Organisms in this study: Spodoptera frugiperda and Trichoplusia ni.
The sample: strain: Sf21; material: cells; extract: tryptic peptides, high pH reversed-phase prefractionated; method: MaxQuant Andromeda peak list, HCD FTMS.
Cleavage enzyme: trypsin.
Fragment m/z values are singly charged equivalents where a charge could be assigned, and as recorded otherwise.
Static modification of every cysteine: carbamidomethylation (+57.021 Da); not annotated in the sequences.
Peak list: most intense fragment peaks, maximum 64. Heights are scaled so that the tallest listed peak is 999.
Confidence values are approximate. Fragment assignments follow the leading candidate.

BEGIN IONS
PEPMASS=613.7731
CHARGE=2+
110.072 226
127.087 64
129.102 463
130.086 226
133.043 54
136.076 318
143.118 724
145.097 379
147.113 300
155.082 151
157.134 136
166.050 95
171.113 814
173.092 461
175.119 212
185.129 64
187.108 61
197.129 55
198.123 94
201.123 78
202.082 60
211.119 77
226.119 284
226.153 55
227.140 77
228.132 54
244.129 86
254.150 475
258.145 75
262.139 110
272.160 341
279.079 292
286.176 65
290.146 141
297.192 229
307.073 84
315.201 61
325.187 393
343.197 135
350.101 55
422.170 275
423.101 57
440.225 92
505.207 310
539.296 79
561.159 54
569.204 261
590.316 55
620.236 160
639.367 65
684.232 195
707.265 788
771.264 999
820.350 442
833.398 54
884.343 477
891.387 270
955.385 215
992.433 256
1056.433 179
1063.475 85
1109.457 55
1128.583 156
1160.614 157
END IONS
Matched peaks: 147.113: y1 | 262.139: y2 | 422.170: y3 | 569.204: y4 | 684.232: y5 | 771.264: y6 | 884.343: y7 | 955.385: y8 | 1056.433: y9 | 171.113: b2 | 272.160: b3 | 343.197: b4 | 129.102: y1-18 | 130.086: y1-17 | 244.129: y2-18 | 505.207: y4-64 | 620.236: y5-64 | 707.265: y6-64 | 820.350: y7-64 | 891.387: y8-64 | 992.433: y9-64 | 1063.475: y10-64 | 1109.457: y10-18 | 254.150: b3-18 | 325.187: b4-18 | 143.118: a2 | 315.201: a4 | 145.097: internal AT-28 | 155.082: internal AT-18 | 157.134: internal AI-28 | 173.092: internal AT | 185.129: internal AI | 201.123: internal IS | 286.176: internal TAI | 350.101: internal SDM(+15.99) | 423.101: internal DM(+15.99)C | 133.043: imm C(cam)
Best hit: VATAISDM(+15.99)CDK - firm, 99%
Modifications: oxidation on M8
Molecular formula: C48H83N13O20S2
Calculated mass: 1225.5319 Da
Error: -0.2 ppm
Bonds covered: 9 of 10
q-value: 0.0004